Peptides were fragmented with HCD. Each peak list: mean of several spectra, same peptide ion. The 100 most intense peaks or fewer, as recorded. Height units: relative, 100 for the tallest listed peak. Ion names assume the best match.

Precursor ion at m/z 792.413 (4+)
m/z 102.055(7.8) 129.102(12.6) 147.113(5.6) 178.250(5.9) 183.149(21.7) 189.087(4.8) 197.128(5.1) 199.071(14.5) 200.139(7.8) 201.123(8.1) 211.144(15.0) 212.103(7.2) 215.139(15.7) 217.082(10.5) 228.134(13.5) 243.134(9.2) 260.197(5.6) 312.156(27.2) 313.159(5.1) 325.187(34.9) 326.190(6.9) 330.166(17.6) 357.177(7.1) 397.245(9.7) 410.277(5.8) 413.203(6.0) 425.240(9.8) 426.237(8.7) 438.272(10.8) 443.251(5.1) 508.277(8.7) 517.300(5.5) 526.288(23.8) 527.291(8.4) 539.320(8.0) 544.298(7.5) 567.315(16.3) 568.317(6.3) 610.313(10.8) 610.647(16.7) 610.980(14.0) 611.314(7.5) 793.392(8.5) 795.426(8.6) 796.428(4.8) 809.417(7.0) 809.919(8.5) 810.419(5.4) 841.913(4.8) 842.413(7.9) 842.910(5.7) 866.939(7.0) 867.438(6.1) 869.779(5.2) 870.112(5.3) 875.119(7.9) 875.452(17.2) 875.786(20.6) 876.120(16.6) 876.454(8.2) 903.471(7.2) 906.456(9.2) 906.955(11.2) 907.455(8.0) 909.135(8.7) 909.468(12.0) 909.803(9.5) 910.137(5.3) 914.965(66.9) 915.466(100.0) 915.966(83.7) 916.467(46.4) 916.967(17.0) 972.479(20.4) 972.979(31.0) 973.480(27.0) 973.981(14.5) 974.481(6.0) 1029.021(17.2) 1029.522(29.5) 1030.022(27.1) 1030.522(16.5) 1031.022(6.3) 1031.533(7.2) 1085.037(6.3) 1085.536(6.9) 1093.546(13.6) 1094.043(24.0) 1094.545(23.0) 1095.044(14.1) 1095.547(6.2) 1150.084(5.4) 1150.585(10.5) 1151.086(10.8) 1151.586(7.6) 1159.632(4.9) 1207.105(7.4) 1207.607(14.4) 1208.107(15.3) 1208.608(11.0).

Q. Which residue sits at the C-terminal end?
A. K, lysine.

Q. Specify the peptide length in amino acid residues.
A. Residue count: 27.

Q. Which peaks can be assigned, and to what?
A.
102.055: a1
129.102: y1-18
147.113: y1
189.087: a2
199.071: b2-18
217.082: b2
260.197: y2
312.156: b3-18
313.159: b3-18+i
325.187: int. PLN
326.190: int. PLN+i
330.166: b3
357.177: int. NLE
425.240: b4-18
426.237: int. TPLN
438.272: int. PLNL
443.251: b4
517.300: y4
526.288: b5-18
527.291: b5-18+i
544.298: b5
567.315: int. PLNLE
568.317: int. PLNLE+i
610.313: y15^3
610.647: y15^3+i
610.980: y15^3+2i
611.314: y15^3+3i
809.417: y13^2
809.919: y13^2+i
810.419: y13^2+2i
875.119: y22^3
875.452: y22^3+i
875.786: y22^3+2i
876.120: y22^3+3i
903.471: y7
906.456: y15-17^2
906.955: y15-17^2+i
907.455: y15-17^2+2i
914.965: y15^2
915.466: y15^2+i
915.966: y15^2+2i
916.467: y15^2+3i
972.479: y16^2
972.979: y16^2+i
973.480: y16^2+2i
973.981: y16^2+3i
1029.021: y17^2
1029.522: y17^2+i
1030.022: y17^2+2i
1030.522: y17^2+3i
1085.037: y18-17^2
1085.536: y18-17^2+i
1093.546: y18^2
1094.043: y18^2+i
1094.545: y18^2+2i
1095.044: y18^2+3i
1150.084: y19^2
1150.585: y19^2+i
1151.086: y19^2+2i
1151.586: y19^2+3i
1159.632: y9
1207.105: y20^2
1207.607: y20^2+i
1208.107: y20^2+2i
1208.608: y20^2+3i

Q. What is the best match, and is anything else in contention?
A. ESLLTPLNLEIDPNAQC(+57.02)VKQEEKEQIK
Assignment confidence: 99%
Could also be: none

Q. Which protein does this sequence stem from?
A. Keratin, type II cuticular Hb3 (KRT83, P78385), residues 90 to 116 (not unique: other genes encoding it, 3).

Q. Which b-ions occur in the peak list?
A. b2, b3, b4 and b5.